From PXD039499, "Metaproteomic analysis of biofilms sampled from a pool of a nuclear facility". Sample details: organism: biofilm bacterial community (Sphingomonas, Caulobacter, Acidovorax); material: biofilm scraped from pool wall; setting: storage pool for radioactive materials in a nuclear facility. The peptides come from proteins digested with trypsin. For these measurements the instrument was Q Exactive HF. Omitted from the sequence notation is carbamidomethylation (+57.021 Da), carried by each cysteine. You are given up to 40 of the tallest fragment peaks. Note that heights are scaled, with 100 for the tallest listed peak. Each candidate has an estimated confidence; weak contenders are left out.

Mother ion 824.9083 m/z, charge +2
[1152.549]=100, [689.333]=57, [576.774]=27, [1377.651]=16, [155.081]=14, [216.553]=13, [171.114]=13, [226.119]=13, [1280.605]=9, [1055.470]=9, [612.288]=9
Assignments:
y9	1152.549
y9^2	576.774
y10^2	612.288
y11	1280.605
y12	1377.651
y12^2	689.333
b2	171.114
int. PG	155.081
int. PGA	226.119
Leading candidate: GLTPGAPTQCISQYR 90%
Modified residues: only the fixed ones | Precursor mass error: -1.1 ppm | Cleavages seen: 5 of 14 | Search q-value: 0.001 | Neutral mass: 1647.802 Da